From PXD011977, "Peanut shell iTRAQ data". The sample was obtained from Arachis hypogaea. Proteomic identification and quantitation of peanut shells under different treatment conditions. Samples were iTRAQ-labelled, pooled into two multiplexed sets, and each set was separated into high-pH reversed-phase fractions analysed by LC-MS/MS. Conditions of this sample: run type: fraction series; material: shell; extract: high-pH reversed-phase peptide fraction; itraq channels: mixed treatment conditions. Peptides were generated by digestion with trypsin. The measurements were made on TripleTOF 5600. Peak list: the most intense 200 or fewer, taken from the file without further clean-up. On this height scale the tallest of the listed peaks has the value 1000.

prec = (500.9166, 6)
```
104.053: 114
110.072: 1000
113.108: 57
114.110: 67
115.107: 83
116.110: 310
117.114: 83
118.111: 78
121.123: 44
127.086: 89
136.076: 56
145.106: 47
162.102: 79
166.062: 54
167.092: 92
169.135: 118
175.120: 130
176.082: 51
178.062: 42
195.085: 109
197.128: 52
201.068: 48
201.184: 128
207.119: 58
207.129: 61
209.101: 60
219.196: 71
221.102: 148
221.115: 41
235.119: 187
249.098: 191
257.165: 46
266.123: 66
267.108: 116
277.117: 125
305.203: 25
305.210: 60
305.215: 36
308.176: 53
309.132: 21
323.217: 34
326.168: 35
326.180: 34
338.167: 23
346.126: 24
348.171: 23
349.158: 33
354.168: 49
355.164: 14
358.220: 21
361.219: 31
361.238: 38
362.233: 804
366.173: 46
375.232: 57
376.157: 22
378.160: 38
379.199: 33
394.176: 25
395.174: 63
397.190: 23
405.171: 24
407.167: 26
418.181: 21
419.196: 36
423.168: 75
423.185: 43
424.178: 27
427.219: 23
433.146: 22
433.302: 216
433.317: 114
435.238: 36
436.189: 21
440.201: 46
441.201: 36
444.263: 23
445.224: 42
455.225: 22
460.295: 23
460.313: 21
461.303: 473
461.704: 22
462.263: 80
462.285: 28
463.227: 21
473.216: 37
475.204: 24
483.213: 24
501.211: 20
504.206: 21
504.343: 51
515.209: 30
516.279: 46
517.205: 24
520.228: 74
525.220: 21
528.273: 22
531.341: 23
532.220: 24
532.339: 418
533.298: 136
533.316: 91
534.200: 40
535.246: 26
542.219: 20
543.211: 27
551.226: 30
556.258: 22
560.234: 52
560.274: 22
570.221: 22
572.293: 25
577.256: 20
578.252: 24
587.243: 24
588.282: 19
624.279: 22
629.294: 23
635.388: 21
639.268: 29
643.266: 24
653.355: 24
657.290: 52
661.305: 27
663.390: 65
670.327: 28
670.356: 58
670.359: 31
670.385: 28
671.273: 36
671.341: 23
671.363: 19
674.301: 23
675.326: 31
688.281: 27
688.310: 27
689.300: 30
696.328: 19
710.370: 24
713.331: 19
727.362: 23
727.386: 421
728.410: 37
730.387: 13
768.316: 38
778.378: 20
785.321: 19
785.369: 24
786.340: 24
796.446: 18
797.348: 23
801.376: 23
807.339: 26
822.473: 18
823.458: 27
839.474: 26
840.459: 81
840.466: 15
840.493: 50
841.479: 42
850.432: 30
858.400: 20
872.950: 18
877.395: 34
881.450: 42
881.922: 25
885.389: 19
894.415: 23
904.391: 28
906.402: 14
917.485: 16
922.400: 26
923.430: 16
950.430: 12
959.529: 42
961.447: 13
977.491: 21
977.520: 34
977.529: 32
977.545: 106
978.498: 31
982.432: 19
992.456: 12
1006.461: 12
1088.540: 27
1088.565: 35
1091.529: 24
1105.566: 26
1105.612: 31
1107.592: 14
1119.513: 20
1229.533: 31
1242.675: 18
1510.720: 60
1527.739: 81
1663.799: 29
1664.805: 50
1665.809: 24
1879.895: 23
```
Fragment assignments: {"175.120": "y(1)", "375.232": "y(3)", "462.263": "y(4)", "533.298": "y(5)", "670.359": "y(6)", "727.386": "y(7)", "840.459": "y(8)", "977.529": "y(9)", "1105.566": "y(10)", "1527.739": "y(15)", "1664.805": "y(16)", "881.450": "y(17) 2+", "362.233": "b(1)", "461.303": "b(2)", "532.339": "b(3)", "663.390": "b(4)", "675.326": "b(17) 3+", "257.165": "y(2)-NH3", "444.263": "y(4)-H2O", "516.279": "y(5)-NH3", "710.370": "y(7)-NH3", "823.458": "y(8)-NH3", "959.529": "y(9)-H2O", "1088.565": "y(10)-NH3", "670.327": "y(12)-NH3 2+", "727.362": "y(14)-NH3 2+", "1510.720": "y(15)-NH3", "433.302": "a(2)", "504.343": "a(3)", "635.388": "a(4)", "167.092": "HG-CO internal", "169.135": "PV-CO internal", "195.085": "HG internal", "197.128": "PV internal", "209.101": "HA internal", "235.119": "HP internal", "249.098": "EH-H2O internal", "266.123": "HQ internal", "267.108": "EH internal", "309.132": "GNH internal", "326.168": "PVE internal", "463.227": "PVEH internal", "520.228": "PHGGGN internal", "104.053": "imm. M", "110.072": "imm. H", "305.210": "whole tag", "113.108": "reporter ion", "114.110": "reporter ion", "115.107": "reporter ion", "116.110": "reporter ion", "117.114": "reporter ion", "118.111": "reporter ion", "1665.809": "y(16) 13C"}
Proposed sequence: (itraq8)-GVAMNPVEHPHGGGNHQHIGHASTVR (0.99)
Modified residues: an iTRAQ 8-plex tag on the N-terminus
Backbone bonds with an ion: 16 of 25